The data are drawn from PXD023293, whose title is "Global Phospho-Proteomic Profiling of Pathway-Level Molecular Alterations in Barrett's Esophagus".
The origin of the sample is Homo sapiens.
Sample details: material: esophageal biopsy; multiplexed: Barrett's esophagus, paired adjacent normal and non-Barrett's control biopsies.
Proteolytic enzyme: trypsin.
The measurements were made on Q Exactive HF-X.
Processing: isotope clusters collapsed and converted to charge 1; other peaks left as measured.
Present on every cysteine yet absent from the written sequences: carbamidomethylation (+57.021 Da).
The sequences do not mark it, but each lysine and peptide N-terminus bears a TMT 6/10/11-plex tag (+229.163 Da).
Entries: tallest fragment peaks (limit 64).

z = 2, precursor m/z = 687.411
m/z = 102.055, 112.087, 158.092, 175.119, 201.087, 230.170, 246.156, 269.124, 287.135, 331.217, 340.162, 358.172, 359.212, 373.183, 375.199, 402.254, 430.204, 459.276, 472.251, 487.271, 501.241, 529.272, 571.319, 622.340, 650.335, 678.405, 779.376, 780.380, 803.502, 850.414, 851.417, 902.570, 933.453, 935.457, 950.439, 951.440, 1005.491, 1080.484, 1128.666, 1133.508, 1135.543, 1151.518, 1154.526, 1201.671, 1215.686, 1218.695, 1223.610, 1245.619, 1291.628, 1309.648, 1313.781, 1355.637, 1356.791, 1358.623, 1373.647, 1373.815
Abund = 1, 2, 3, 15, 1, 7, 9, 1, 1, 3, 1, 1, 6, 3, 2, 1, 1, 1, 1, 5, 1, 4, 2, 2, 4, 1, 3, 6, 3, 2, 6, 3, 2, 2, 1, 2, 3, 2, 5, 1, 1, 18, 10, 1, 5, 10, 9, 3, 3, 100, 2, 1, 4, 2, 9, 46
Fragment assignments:
| m/z | ion |
|---|---|
| 175.119 | y1 |
| 246.156 | y2 |
| 375.199 | y3 |
| 472.251 | y4 |
| 571.319 | y5 |
| 803.502 | b3 |
| 902.570 | b4 |
| 1128.666 | b6 |
| 158.092 | y1-NH3 |
| 358.172 | y3-NH3 |
| 678.405 | precursor-H2O^2+ |
| 1373.815 | precursor |
| 102.055 | Imm-E |
| 112.087 | Imm-R-NH3 |
| 230.170 | tag ion |
Hits: {"SKEVPEAR": "90%"}
Theoretical neutral mass: 1372.8080 Da
Protein: Apolipoprotein B-100 (APOB, P04114)
Position in protein: 767-774
Species: Homo sapiens
Order taken from the database: S1-E3